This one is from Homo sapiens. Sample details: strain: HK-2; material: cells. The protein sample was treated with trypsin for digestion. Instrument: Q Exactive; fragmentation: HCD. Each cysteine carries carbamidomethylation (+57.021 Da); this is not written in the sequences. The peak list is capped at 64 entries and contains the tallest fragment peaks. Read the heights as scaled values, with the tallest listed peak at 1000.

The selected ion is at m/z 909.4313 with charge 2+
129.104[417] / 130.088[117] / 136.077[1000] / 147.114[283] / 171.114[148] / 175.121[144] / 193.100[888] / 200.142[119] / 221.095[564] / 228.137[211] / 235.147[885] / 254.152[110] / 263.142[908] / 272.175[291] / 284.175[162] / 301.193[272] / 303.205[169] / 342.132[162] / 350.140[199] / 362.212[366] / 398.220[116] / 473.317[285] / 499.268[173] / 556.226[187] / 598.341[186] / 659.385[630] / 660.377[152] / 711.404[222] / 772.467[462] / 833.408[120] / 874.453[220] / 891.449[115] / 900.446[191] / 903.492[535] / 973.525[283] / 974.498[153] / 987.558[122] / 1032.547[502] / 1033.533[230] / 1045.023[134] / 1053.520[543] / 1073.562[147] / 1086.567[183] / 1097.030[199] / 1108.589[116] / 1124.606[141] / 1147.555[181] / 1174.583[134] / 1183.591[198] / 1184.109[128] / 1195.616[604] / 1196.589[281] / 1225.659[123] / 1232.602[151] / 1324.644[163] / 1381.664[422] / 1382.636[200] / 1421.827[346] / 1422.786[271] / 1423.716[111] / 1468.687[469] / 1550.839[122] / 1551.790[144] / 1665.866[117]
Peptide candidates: {"GYESGEYEMLGEGLGVK": "very strong"}
Molecular formula: C79H120N18O29S
Calculated mass: 1816.8189 Da
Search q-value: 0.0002
Protein: Dynactin subunit 2 (DCTN2, Q13561)
Taxon: Homo sapiens
Specificity: one end was not made by the enzyme
Residues the ladder does not order: G1-Y2, G11-E12, G13-L14, G15-V16
Fragment assignments: 147.11 y1 | 303.21 y3 | 473.32 y5 | 659.39 y7 | 772.47 y8 | 903.49 y9 | 1032.55 y10 | 1195.62 y11 | 1324.64 y12 | 1381.66 y13 | 1468.69 y14 | 221.10 b2 | 350.14 b3 | 129.10 y1-H2O | 130.09 y1-NH3 | 193.10 a2 | 171.11 int. LG | 228.14 int. GLG | 136.08 immonium Y